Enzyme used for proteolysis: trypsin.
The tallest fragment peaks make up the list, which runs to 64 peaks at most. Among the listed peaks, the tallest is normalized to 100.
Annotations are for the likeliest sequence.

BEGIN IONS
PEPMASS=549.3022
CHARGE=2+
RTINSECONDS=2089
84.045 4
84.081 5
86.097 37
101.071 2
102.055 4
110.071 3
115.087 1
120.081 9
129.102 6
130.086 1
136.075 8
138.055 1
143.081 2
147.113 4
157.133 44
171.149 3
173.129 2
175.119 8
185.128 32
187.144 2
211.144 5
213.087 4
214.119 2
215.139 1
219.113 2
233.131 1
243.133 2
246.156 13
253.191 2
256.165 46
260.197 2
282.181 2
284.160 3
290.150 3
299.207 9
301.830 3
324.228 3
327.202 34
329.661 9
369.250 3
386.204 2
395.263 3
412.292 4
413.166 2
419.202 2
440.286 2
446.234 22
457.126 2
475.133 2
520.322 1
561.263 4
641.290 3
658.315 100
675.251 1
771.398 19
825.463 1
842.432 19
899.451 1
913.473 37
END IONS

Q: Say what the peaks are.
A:
175.119 y1+ +R
246.156 y2+ +A
446.234 y4+ +AE
561.263 y5+ +D
658.315 y6+ +P
329.661 y6++
771.398 y7+ +L
386.204 y7++
842.432 y8+ +A
913.473 y9+ +A
185.128 b2+ +AI
256.165 b3+ +A
327.202 b4+ +A
440.286 b5+ +L
641.290 y6-NH3+
157.133 a2+
299.207 a4+
412.292 a5+
115.087 int AA-CO
143.081 int AA
211.144 int LP
213.087 int PD
282.181 int ALP
369.250 int IAAL
413.166 int PDAE
84.045 immonium E-H2O
86.097 immonium L/I
102.055 immonium E

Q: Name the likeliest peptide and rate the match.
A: AIAALPDAEAR [0.99]

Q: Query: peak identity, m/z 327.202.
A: It is b4+ at m/z 327.202: the first 4 residues (AIAA), charge 1+.